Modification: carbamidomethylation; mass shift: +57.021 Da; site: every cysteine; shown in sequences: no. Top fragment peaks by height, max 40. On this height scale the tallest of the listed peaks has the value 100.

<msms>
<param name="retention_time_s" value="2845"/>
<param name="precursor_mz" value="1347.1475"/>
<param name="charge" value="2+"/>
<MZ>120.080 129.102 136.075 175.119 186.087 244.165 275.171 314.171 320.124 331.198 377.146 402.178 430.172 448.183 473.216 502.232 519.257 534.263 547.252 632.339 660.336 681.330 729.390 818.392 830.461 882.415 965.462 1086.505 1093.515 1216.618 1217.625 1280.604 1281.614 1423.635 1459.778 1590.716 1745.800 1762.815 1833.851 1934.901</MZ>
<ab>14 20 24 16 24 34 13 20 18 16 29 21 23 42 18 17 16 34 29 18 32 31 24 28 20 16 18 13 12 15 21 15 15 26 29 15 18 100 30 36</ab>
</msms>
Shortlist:
#1 AGGFDVLVTAPIENSEQFHFSGQSR [99%]
Formula: C119H177N33O39
Calculated monoisotopic mass: 2692.2881 Da
Matched intensity: 62%
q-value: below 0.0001
Observed mass: 2692.280 Da
Marked peaks:
y1	175.119
y5	534.263
y6	681.330
y7	818.392
y8	965.462
y9	1093.515
y12	1423.635
y15	1762.815
y16	1833.851
y17	1934.901
b3	186.087
b5	448.183
b6	547.252
b7	660.336
y15-NH3	1745.800
b5-H2O	430.172
a6	519.257
a7	632.339
internal GFD	320.124
internal GGFD	377.146
imm F	120.080

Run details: Derived from Prevotella intermedia ATCC 25611 = DSM 20706. Sample details: strain: ATCC 25611; medium: brain-heart infusion and tryptic soy broth with hemin, vitamin K and cysteine; time: 24 h growth. Enzyme used for proteolysis: trypsin. What were the spectra measured on? Orbitrap Fusion Lumos.